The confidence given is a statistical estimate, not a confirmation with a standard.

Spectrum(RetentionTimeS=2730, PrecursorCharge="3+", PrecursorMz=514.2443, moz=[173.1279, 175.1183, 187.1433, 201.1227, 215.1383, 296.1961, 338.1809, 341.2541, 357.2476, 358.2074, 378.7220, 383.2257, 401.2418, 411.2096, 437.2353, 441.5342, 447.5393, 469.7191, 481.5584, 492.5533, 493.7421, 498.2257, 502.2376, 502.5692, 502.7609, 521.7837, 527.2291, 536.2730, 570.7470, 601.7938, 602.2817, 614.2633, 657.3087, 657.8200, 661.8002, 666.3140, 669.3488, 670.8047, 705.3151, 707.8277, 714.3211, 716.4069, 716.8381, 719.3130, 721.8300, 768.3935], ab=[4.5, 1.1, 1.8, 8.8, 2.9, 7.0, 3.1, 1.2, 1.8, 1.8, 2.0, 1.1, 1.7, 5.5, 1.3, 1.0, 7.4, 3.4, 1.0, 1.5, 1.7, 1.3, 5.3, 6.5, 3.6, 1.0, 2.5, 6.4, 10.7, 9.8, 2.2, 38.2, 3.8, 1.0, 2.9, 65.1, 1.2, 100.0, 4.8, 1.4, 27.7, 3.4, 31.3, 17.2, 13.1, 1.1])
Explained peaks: y1 = 175.1183; y2 = 338.1809; y7²⁺ = 469.7191; y8²⁺ = 527.2291; y9²⁺ = 570.7470; y10²⁺ = 614.2633; y11²⁺ = 670.8047; y11³⁺ = 447.5393; y12²⁺ = 714.3211; b2 = 201.1227; b4 = 401.2418; b11²⁺ = 602.2817; y11-H2O²⁺ = 661.8002; y12-H2O²⁺ = 705.3151; b3-H2O = 296.1961; b4-H2O = 383.2257; a2 = 173.1279
Ranked matches:
* LSLSSDADREEYR (0.99)
Chemical formula: C63H101N19O26
Calculated mass: 1539.7165 Da
Precursor error: -3.5 ppm
Share of listed intensity explained: 54%
Cleavages seen: 8 of 12
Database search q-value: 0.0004
Observed mass: 1539.711 Da
Order not fixed by the main ion series: A7-E11

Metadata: The peptides result from digestion with trypsin. MS instrument: LTQ Orbitrap Velos | fragmentation: CID.